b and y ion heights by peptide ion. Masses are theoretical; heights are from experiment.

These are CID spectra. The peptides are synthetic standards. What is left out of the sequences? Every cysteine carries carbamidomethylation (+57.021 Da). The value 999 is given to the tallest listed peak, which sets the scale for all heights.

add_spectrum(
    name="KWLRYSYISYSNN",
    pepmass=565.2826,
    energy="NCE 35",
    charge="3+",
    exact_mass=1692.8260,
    mz=np.array([247.104,334.136,417.735,497.199,499.266,584.231,599.324,633.791,680.856,690.333,697.315,724.372,747.430,781.394,783.373,997.525]),
    intensity=np.array([30,30,10,30,90,30,210,10,809,20,10,559,10,999,110,20]),
    label=["y2","y3","b6 2+","y4","b7 2+","y5","b9 2+","y10 2+","b10 2+","y11 2+","y6","b11 2+","b5","b12 2+","y12 2+","b7"]
)

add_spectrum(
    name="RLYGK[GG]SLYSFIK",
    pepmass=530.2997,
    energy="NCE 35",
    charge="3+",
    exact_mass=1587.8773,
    mz=np.array([245.642,260.197,270.192,329.184,366.711,385.726,407.265,410.227,429.242,433.256,466.769,490.277,494.297,548.301,550.311,578.822,591.817,657.361,660.353,665.351,721.893,732.415,770.445,819.447,857.477,932.531]),
    intensity=np.array([10,20,120,70,330,30,50,160,50,270,360,130,280,90,90,60,50,999,60,140,150,140,320,70,420,10]),
    label=["b4 2+","y2","b2","y5 2+","b5 2+","y6 2+","y3","b6 2+","y7 2+","b3","b7 2+","b4","y4","b8 2+","y8 2+","y9 2+","b9 2+","y5","y10 2+","b10 2+","b11 2+","b5","y6","b6","y7","b7"]
)

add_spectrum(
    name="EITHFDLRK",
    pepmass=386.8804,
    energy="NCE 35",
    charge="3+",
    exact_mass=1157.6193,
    mz=np.array([147.113,208.653,243.134,303.214,339.700,408.230,416.298,458.754,506.764,743.336]),
    intensity=np.array([30,999,10,20,60,90,20,140,40,10]),
    label=["y1","y3 2+","b2","y2","y5 2+","y6 2+","y3","y7 2+","b8 2+","b6"]
)

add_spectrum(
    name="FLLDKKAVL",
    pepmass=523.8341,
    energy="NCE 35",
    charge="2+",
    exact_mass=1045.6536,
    mz=np.array([231.170,261.160,279.702,302.207,337.216,374.244,393.758,408.753,430.302,450.300,458.287,489.271,558.397,617.366,673.424,745.461,786.508,816.498,899.592,915.566]),
    intensity=np.array([68,491,34,17,34,119,508,34,68,288,999,152,237,51,322,119,745,119,34,102]),
    label=["y2","b2","y5 2+","y3","y6 2+","b3","y7 2+","b7 2+","y4","y8 2+","b8 2+","b4","y5","b5","y6","b6","y7","b7","y8","b8"]
)

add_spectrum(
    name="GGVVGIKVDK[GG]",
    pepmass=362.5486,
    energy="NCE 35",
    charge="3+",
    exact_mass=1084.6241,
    mz=np.array([115.050,214.119,238.129,261.156,302.177,306.197,313.187,370.208,376.183,387.229,413.245,436.764,475.251,483.293,486.298,514.809,603.346]),
    intensity=np.array([10,200,20,50,50,20,240,20,30,999,10,929,40,20,110,20,40]),
    label=["b2","b3","y3 2+","y1","y4 2+","b7 2+","b4","b5","y2","y6 2+","b9 2+","y7 2+","y3","b6","y8 2+","y9 2+","y4"]
)

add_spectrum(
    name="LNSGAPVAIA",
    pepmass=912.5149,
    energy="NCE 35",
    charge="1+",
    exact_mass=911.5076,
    mz=np.array([443.225,470.297,541.334,639.346,685.388,710.383,799.431,823.467]),
    intensity=np.array([10,460,40,260,100,300,130,999]),
    label=["b5","y5","y6","b7","y8","b8","y9","b9"]
)

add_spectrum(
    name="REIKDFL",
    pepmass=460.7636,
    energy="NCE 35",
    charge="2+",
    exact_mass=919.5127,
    mz=np.array([279.170,286.151,321.682,382.713,395.216,399.235,522.292,527.330,635.376,642.357,789.425]),
    intensity=np.array([220,60,70,30,999,140,30,370,30,390,40]),
    label=["y2","b2","b5 2+","y6 2+","b6 2+","b3","y4","b4","y5","b5","b6"]
)

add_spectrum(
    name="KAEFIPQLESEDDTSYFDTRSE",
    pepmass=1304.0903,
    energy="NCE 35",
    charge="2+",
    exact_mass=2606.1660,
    mz=np.array([391.194,476.250,492.241,589.334,607.268,668.270,686.387,754.337,814.446,897.371,917.400,927.530,1000.960,1004.432,1009.927,1056.572,1058.473,1066.469,1105.480,1140.003,1143.604,1187.048,1204.524,1220.507,1230.564,1240.043,1272.647]),
    intensity=np.array([20,40,739,699,100,10,50,150,60,10,160,140,40,180,340,270,40,60,999,20,60,170,50,659,130,80,140]),
    label=["y3","b4","y4","b5","y5","y11 2+","b6","y6","b7","y15 2+","y7","b8","b17 2+","y8","y17 2+","b9","b18 2+","y18 2+","y9","y19 2+","b10","b20 2+","y20 2+","y10","b21 2+","y21 2+","b11"]
)

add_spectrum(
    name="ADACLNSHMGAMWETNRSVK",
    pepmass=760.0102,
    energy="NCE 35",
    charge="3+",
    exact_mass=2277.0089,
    mz=np.array([258.108,302.182,333.213,352.706,417.227,418.139,489.314,500.702,510.267,529.213,531.223,564.732,575.787,603.357,611.306,630.252,639.817,645.266,704.405,705.337,723.292,732.298,773.866,787.813,817.382,833.448,838.337,869.357,874.404,895.358,930.946,1000.398,1010.961,1016.925,1019.527,1046.480,1066.459,1128.456,1150.567,1259.497,1278.626,1409.666]),
    intensity=np.array([43,29,29,14,14,58,29,87,58,58,58,58,116,101,72,87,159,72,333,232,333,999,72,58,174,58,58,43,492,29,536,58,246,72,101,203,101,43,43,58,29,14]),
    label=["b3","y5 2+","y3","y6 2+","y7 2+","b4","y4","b9 2+","y8 2+","b10 2+","b5","b11 2+","y9 2+","y5","y10 2+","b12 2+","y11 2+","b6","y6","y12 2+","b13 2+","b7","y13 2+","b14 2+","y14 2+","y7","b15 2+","b8","y15 2+","b16 2+","y16 2+","b9","y17 2+","b18 2+","y8","y18 2+","b19 2+","b11","y9","b12","y11","y12"]
)

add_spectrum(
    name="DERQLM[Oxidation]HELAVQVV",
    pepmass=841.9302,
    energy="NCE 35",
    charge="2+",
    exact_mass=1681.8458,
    mz=np.array([345.213,515.319,528.232,577.816,584.774,620.293,628.403,641.845,642.321,669.827,719.895,733.856,757.445,783.391,784.417,789.356,894.504,926.415,1055.458,1154.624,1168.542,1239.579,1338.647]),
    intensity=np.array([40,20,40,20,110,280,50,20,50,340,60,999,30,979,150,80,30,40,60,10,90,80,180]),
    label=["y3","y5","b8 2+","y10 2+","b9 2+","b10 2+","y6","y11 2+","b5","b11 2+","y12 2+","b12 2+","y7","b13 2+","y13 2+","b6","y8","b7","b8","y10","b9","b10","b11"]
)

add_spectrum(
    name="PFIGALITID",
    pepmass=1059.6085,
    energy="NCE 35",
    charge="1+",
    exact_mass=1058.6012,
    mz=np.array([358.213,415.234,486.271,599.355,702.403,712.439,813.487,815.487,926.571]),
    intensity=np.array([53,35,158,789,18,999,683,70,315]),
    label=["b3","b4","b5","b6","y7","b7","b8","y8","b9"]
)

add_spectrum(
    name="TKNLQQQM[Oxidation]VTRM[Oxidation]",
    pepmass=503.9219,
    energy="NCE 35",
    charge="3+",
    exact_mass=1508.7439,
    mz=np.array([230.150,344.193,357.201,399.186,421.230,423.202,457.277,463.215,494.748,522.270,527.244,544.282,583.786,585.336,640.808,669.306,704.855,713.394,797.364]),
    intensity=np.array([200,50,100,200,250,400,200,699,649,450,350,200,150,350,999,450,150,100,100]),
    label=["b2","b3","b6 2+","y6 2+","b7 2+","y3","b4","y7 2+","b8 2+","y4","y8 2+","b9 2+","y9 2+","b5","y10 2+","y5","y11 2+","b6","y6"]
)

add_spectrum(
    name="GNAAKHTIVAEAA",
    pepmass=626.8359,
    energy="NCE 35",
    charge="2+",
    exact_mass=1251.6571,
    mz=np.array([243.109,290.135,314.146,361.172,397.219,446.754,460.240,482.272,505.785,541.304,546.793,573.324,582.312,598.325,680.347,793.432,811.431,892.500,939.526,963.537,1010.563,1092.580]),
    intensity=np.array([10,20,20,10,10,40,40,90,10,20,519,140,999,20,30,80,20,130,10,80,10,10]),
    label=["b3","y3","b4","y4","b8 2+","b9 2+","y5","b10 2+","y10 2+","y11 2+","b11 2+","y6","b12 2+","y12 2+","b7","b8","y8","b9","y9","b10","y10","b11"]
)